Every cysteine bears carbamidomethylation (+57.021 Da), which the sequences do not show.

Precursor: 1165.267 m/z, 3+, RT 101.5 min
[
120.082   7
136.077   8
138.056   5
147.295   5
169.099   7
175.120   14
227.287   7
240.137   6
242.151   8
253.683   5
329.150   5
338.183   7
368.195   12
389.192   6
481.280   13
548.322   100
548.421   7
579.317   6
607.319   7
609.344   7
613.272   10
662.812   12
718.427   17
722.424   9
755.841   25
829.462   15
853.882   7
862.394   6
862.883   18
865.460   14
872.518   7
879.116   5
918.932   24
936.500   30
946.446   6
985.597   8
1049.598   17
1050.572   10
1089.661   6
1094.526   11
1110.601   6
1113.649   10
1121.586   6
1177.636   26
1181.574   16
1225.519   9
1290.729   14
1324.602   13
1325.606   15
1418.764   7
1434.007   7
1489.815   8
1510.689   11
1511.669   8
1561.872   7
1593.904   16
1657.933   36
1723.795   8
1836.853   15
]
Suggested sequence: LQVEHPCTEMVADVNLPAAQLQIAM[+15.9949]GIPLYR
How sure: very high
Competing matches: none found
Modified residues: oxidation on M25; Calculated mass: 3492.7568 Da; Matched intensity: 72%; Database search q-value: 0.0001; From protein: Acetyl-CoA carboxylase 1 (ACACA, Q13085); Position in protein: 442-472; Species: Homo sapiens
Annotation: 136.08 imm. Y, 169.10 int(PA), 175.12 y1, 240.14 int(PAA), 242.15 b2, 338.18 y2, 368.20 int(PAAQ), 481.28 int(PAAQL), 548.32 y4, 607.32 b5, 613.27 b10^2, 662.81 b11^2, 718.43 y6, 755.84 b13^2, 829.46 y15^2, 853.88 b15-NH3^2, 862.39 b15^2, 865.46 y7, 918.93 b16^2, 936.50 y8, 1049.60 y9, 1113.65 y10-CH4SO, 1177.64 y10, 1225.52 b10, 1290.73 y11, 1324.60 b11, 1325.61 b11 M+1, 1418.76 y12, 1489.82 y13, 1510.69 b13, 1657.93 y15, 1723.80 b15, 1836.85 b16

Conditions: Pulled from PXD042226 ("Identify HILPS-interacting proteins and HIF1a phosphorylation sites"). Sample origin: Homo sapiens. Sample details: material: RNA pull-down eluate; treatment: bait: biotinylated sense HILPS RNA. Digestion protease: trypsin. MS/MS on Q Exactive, fragmentation by HCD.